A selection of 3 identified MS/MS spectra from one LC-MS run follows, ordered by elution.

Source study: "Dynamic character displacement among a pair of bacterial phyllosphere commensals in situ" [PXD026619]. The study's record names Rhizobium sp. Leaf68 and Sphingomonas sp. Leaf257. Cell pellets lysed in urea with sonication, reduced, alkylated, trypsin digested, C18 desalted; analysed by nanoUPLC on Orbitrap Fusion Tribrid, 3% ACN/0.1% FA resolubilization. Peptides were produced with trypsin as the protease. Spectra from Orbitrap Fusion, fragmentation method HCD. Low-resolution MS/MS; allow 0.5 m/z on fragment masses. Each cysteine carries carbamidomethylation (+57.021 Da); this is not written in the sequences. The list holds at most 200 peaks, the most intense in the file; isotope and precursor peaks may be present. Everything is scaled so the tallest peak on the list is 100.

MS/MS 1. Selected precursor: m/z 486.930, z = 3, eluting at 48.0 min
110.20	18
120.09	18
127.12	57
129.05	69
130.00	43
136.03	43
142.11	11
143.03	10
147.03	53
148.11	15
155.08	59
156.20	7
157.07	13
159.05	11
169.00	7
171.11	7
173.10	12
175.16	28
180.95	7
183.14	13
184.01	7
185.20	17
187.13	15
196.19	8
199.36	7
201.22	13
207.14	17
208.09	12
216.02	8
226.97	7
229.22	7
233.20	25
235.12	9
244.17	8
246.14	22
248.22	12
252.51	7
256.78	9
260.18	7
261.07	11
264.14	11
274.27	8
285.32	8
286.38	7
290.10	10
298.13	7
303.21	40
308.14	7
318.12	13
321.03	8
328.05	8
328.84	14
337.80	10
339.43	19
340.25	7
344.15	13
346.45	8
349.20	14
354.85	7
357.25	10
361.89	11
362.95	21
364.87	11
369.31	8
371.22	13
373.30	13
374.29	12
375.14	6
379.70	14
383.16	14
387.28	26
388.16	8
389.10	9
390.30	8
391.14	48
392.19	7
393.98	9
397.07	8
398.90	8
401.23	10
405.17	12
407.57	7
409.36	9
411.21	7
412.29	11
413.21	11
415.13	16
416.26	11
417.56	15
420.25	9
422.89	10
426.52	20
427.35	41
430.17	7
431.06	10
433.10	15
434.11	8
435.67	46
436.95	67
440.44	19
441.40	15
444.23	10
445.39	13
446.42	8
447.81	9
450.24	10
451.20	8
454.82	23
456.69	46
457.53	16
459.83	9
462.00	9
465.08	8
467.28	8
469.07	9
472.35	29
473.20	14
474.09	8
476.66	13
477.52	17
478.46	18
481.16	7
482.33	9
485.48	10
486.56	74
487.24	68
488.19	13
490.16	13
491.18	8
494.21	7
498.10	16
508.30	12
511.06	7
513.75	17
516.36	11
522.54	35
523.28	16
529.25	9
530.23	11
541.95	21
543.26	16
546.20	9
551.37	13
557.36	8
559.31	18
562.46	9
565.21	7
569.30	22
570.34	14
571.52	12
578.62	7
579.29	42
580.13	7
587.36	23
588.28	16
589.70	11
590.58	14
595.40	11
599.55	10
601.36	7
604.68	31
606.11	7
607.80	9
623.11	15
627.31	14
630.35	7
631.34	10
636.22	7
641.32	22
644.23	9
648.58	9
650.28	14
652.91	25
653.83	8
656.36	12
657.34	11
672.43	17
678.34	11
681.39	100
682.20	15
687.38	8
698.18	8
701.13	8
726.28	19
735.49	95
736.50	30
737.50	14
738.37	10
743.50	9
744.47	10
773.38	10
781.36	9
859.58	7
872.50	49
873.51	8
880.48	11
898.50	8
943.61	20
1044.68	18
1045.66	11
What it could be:
#1 PGPYTAHGVYLGVK	very high, 99%
Explained peaks: 127.12 [a2], 129.05 [y1-H2O], 136.03 [Y immonium], 147.03 [y1], 155.08 [b2], 246.14 [y2], 303.21 [y3], 391.14 [b8²⁺], 415.13 [b4], 416.26 [y4], 435.67 [y12³⁺], 436.95 [y8²⁺], 472.35 [y9²⁺], 522.54 [b10²⁺ or y10²⁺], 569.30 [b6-H2O], 579.29 [y5], 580.13 [y5 13C], 587.36 [b6], 604.68 [y11²⁺], 652.91 [y12²⁺], 678.34 [y6], 681.39 [y13²⁺], 735.49 [y7], 736.50 [y7 13C], 781.36 [b8], 872.50 [y8], 873.51 [y8 13C], 880.48 [b9], 943.61 [y9]

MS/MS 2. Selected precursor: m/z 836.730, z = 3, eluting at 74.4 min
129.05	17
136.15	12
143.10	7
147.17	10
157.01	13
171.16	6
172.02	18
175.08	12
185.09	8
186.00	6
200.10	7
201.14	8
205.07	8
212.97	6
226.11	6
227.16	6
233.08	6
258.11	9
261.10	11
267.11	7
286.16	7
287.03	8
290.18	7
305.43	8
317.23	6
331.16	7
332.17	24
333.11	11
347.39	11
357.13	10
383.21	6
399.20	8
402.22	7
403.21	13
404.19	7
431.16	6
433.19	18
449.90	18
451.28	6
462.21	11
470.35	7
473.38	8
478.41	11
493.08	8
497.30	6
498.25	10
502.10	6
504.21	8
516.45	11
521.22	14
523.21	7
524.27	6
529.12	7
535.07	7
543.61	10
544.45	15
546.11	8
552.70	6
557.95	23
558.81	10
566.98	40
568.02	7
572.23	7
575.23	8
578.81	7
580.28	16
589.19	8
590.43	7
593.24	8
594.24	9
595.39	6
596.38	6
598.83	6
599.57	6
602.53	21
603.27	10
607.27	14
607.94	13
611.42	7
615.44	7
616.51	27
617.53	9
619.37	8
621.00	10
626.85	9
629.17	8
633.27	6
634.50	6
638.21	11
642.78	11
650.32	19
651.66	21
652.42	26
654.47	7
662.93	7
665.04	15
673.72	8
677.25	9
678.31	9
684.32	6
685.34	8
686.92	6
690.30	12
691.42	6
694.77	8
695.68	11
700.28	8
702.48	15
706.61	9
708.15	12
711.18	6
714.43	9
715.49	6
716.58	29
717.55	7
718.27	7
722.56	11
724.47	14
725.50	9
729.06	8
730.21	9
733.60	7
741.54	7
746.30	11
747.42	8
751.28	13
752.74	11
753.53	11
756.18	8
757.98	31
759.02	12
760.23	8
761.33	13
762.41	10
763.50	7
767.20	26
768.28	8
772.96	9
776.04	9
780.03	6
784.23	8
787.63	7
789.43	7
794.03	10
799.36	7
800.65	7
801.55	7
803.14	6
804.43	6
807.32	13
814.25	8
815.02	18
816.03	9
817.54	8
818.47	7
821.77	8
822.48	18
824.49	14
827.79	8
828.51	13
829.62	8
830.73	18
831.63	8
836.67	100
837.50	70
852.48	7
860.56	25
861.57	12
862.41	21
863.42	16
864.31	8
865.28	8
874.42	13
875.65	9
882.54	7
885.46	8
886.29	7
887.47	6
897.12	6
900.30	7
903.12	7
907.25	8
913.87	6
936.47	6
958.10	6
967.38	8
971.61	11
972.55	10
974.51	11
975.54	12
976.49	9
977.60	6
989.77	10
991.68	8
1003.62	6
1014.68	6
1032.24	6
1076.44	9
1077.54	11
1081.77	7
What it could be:
#1 TMDAFRDHGTVAETLTADIDEAK with an M+1 precursor	very high, 99%
Explained peaks: 129.05 [y1-H2O], 147.17 [y1], 233.08 [b2], 462.21 [y4], 566.98 [b10²⁺], 575.23 [y5], 616.51 [b11²⁺], 651.66 [b12²⁺], 690.30 [y6], 691.42 [y6 13C], 716.58 [b13²⁺], 761.33 [y7], 830.73 [p-H2O³⁺], 862.41 [y8], 971.61 [y18²⁺], 974.51 [b8], 975.54 [y9], 976.49 [y9 13C], 1076.44 [y10]

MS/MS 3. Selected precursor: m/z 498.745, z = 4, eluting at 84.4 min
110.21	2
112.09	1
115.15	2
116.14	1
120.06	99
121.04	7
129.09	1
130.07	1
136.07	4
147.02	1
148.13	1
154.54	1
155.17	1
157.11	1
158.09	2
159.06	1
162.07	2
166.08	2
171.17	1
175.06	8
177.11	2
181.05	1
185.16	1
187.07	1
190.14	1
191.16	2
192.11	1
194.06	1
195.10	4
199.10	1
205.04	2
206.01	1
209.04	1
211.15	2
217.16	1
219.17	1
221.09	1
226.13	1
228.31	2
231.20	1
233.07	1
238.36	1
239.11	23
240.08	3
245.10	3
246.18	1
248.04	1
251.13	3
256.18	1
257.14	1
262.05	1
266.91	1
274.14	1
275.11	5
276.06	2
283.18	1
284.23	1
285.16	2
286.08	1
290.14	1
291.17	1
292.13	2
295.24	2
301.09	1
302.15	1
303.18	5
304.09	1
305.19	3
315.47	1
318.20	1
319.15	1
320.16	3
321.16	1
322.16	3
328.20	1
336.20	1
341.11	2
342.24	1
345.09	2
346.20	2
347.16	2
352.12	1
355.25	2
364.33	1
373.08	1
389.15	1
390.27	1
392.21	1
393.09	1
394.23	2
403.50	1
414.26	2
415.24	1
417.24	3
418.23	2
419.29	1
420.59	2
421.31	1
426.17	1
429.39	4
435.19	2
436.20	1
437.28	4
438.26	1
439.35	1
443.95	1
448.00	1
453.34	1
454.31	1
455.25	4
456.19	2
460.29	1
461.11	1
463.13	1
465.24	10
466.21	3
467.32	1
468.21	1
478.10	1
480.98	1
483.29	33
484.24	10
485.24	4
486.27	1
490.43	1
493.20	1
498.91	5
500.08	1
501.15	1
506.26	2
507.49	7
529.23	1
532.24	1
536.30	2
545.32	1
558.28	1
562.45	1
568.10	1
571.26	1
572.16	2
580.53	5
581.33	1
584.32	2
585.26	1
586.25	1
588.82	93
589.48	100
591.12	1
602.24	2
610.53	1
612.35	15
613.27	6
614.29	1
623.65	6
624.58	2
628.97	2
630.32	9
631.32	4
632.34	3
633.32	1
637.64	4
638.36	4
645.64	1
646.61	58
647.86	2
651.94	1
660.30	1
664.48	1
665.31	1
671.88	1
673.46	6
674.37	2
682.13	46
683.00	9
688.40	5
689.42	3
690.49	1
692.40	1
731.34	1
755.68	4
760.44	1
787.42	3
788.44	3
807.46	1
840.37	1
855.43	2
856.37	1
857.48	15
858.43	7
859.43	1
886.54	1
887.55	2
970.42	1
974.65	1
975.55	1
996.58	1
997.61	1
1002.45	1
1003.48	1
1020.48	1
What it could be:
#1 HTPFFAN[Deamidated]YRPQFYFR	high, 85%
#2 something else	very low, 15%
Explained peaks: 120.06 [F immonium], 136.07 [Y immonium], 175.06 [y1], 239.11 [b2], 305.19 [y2-NH3], 322.16 [y2], 465.24 [b4-H2O], 466.21 [b4-H2O 13C], 483.29 [b4], 484.24 [b4 13C], 507.49 [y7²⁺], 588.82 [y8²⁺], 612.35 [b5-H2O], 613.27 [b5-H2O 13C], 630.32 [b5], 631.32 [b5 13C], 646.61 [y9²⁺], 682.13 [y10²⁺], 857.48 [y6], 858.43 [y6 13C]